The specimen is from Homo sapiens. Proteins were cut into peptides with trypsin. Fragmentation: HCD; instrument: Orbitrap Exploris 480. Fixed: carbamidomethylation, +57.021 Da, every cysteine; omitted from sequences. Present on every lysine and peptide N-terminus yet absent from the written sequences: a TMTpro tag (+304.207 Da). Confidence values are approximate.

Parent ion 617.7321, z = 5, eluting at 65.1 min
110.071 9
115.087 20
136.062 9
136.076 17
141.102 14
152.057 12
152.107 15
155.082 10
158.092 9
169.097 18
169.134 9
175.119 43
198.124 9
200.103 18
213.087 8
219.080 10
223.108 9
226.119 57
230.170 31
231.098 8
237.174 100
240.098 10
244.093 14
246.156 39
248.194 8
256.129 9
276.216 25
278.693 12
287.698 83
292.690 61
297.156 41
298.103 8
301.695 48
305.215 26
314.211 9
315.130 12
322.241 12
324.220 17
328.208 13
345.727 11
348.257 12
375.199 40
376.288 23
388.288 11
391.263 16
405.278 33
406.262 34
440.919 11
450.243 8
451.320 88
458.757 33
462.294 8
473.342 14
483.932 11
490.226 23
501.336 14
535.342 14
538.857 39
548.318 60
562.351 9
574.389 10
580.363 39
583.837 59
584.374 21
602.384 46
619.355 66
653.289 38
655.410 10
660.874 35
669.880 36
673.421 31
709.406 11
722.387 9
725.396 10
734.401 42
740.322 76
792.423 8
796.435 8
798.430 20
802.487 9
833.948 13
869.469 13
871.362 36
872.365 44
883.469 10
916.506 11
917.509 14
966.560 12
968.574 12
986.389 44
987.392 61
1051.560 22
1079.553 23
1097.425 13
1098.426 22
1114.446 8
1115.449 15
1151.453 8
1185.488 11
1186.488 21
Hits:
1) KGEGDAATEQAAPQAPASSEEK [0.99]
Modified residues: only the fixed ones; Formula: C112[13C]21H217N29[15N]6O47; Theoretical neutral mass: 3083.6193 Da; Precursor error: +1.6 ppm; Share of listed intensity explained: 27%; Cleavages seen: 15 of 21; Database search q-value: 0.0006; Protein: Neuromodulin (GAP43, P17677); Order not shown by the fragments: K1-E3, G4-D5, P13-A15, P16-A17
Peak annotations: y1 451.320, y2 580.363, y3 709.406, y4 796.435, y5 883.469, y7 1051.560, b3 2+ 462.294, b5 2+ 548.318, b6 2+ 583.837, b7 2+ 619.355, b8 2+ 669.880, b9 2+ 734.401, b10 2+ 798.430, b11 2+ 833.948, b12 2+ 869.469, y2-H2O 562.351, b8-H2O 2+ 660.874, b9-H2O 2+ 725.396, GEG internal 244.093, PAS internal 256.129, APQ internal 297.156, GDAA internal 315.130, whole tag 305.215